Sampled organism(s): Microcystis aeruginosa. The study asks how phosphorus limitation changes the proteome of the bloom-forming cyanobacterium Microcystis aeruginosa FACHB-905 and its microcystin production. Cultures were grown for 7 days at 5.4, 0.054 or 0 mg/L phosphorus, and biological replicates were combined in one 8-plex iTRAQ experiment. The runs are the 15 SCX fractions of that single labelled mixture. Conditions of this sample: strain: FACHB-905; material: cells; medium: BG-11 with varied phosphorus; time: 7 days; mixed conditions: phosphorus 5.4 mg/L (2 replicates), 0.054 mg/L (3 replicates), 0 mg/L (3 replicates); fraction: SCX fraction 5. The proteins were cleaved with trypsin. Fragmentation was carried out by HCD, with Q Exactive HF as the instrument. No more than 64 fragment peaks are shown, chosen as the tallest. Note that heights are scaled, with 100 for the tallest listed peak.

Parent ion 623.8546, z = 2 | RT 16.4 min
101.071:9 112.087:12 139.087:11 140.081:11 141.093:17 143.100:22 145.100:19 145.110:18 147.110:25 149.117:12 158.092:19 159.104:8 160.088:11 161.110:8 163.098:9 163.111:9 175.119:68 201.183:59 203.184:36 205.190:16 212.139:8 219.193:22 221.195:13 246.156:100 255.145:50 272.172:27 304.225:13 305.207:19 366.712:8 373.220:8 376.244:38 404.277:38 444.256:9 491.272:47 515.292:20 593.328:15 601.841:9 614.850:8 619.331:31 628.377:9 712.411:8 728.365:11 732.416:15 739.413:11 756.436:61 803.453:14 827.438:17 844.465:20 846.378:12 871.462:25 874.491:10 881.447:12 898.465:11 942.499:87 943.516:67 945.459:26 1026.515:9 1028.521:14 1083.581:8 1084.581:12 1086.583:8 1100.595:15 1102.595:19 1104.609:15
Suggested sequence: [+304.2054]-ADQIAATPR [99%]
Precursor error: -3.0 ppm | Intensity explained: 35% | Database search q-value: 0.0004 | Protein's organism: Microcystis aeruginosa | Neutral mass: 1245.695 Da | Stretches of unproven order: none
Peak identities: 175.119 is y1, 272.172 is y2, 373.220 is y3, 444.256 is y4, 515.292 is y5, 628.377 is y6, 756.436 is y7, 871.462 is y8, 376.244 is b1, 491.272 is b2, 619.331 is b3, 732.416 is b4, 803.453 is b5, 874.491 is b6, 158.092 is y1-NH3, 255.145 is y2-NH3, 739.413 is y7-NH3, 614.850 is prec-H2O++, 101.071 is imm. Q, 112.087 is imm. R-NH3